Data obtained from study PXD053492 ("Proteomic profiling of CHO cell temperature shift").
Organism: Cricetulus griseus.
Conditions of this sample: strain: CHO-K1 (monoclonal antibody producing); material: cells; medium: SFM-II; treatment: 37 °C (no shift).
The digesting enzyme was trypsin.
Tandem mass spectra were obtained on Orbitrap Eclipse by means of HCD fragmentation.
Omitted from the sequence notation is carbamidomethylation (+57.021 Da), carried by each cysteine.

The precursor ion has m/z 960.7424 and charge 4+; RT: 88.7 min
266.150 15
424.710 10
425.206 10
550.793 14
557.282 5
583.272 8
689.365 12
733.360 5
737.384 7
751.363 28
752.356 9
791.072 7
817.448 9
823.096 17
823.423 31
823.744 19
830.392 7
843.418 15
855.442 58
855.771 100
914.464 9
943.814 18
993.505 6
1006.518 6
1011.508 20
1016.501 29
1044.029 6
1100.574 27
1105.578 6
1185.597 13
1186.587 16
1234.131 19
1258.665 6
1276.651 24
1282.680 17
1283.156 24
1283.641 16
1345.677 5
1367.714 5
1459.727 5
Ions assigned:
y6: 689.365
y7: 817.448
y10: 1100.574
y10^2: 550.793
y12: 1258.665
y13: 1345.677
y14: 1459.727
y18^2: 914.464
y20^2: 993.505
y21^2: 1044.029
y24^2: 1185.597
y25^2: 1234.131
y25^3: 823.096
y26^2: 1282.680
y26^3: 855.442
y29^3: 943.814
b8: 843.418
b10: 1011.508
b13: 1276.651
PAP internal: 266.150
PPET internal: 425.206
PPETSA internal: 583.272
y25^3 M+1: 823.423
y26^3 M+1: 855.771
Assignment: IFPPETSAPAPPAPPPSVTSAPTAVNSSAPADKPLSNMK (probable, 90%)
Mods: none; Formula: C171H271N43O55S; Observed mass: 3838.940 Da; Stretches of unproven order: I1-A8, P9-A10, P11-A13, P16-V18, S20-A21, P22-V25, S28-A29, P30-D32, P34-K39